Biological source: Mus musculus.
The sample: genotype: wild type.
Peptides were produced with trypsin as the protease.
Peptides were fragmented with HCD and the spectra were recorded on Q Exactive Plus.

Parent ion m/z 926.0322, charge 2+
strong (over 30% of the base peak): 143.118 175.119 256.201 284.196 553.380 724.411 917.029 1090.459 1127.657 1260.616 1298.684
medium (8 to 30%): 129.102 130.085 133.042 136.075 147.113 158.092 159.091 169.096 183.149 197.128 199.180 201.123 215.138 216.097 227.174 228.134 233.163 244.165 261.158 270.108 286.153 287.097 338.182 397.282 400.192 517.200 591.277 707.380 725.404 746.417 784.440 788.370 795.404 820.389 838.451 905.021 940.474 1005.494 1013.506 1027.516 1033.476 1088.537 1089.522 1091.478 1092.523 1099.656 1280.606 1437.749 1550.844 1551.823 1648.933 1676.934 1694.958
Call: [+57.0215]-ILIRPLYSNPPLNGAR
Conf.: very low
Fragment annotation: 175.119 y1 +R; 724.411 y7; 838.451 y8 +N; 1088.537 y10 +YS; 1298.684 y12 +PL; 784.440 y14²⁺ +IR; 284.196 b2 +[+57.0215]-IL; 397.282 b3 +I; 553.380 b4 +R; 1127.657 b9; 1676.934 b15; 158.092 y1-NH3; 286.153 y3-NH3; 400.192 y4-NH3; 707.380 y7-NH3; 1437.749 y13-NH3; 1550.844 y14-NH3; 143.118 a1; 256.201 a2; 1099.656 a9; 917.029 p-H2O²⁺; 199.180 LI-CO internal; 227.174 LI internal; 228.134 LN internal; 136.075 immonium Y